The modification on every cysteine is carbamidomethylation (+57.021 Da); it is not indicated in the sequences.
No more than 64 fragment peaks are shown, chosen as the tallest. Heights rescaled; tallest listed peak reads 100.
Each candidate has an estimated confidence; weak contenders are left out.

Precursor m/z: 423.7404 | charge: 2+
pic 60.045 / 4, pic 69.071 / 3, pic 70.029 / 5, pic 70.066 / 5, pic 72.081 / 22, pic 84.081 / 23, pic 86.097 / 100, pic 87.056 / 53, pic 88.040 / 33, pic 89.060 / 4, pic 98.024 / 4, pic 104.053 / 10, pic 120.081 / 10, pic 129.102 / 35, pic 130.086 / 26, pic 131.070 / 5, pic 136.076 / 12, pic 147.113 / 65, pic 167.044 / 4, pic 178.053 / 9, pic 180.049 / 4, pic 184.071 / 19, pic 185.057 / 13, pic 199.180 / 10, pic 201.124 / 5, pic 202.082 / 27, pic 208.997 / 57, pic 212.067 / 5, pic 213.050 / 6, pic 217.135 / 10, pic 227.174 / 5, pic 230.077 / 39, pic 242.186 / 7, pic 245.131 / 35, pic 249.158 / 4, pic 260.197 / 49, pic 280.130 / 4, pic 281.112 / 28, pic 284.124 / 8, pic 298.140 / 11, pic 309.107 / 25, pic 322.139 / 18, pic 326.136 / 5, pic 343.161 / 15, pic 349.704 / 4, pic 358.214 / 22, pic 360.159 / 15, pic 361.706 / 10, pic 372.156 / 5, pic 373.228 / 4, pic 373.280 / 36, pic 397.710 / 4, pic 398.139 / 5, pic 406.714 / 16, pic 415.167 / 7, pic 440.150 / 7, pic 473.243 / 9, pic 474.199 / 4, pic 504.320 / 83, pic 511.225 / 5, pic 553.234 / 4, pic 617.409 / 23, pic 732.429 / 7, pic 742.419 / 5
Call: NN(+0.98)IMLLK
Reliability: moderate
Next best: N(+0.98)NIMLLK, very low
Precursor neutral mass: 845.466 Da
What each peak is, taking the likeliest candidate:
86.097	imm(L/I)
504.320	y4+
147.113	y1+
87.056	a1+
260.197	y2+
230.077	b2+
373.280	y3+
245.131	int IM
129.102	y1-H2O+
202.082	a2+
130.086	y1-NH3+
617.409	y5+
84.081	imm(K-NH3)
358.214	int IML
360.159	int N(+0.98)IM
343.161	b3+
217.135	int IM-CO
104.053	imm(M)
199.180	int LL-CO
473.243	int N(+0.98)IML
732.429	y6+
242.186	y2-H2O+
213.050	b2-NH3+
212.067	b2-H2O+
227.174	int LL
326.136	b3-NH3+
474.199	b4+

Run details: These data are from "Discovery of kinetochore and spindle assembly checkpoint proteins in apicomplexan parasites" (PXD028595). This sample is of Plasmodium berghei anka origin. The study seeks kinetochore and spindle assembly checkpoint proteins in apicomplexan parasites, which lack most canonical kinetochore components. Tagged candidate proteins in Plasmodium berghei were immunoprecipitated and their interacting partners identified by LC-MS/MS, leading to nine new apicomplexan kinetochore proteins. Recorded for this sample: strain: ANKA; extract: immunoprecipitation (on-bead digest). Which instrument? Q Exactive HF.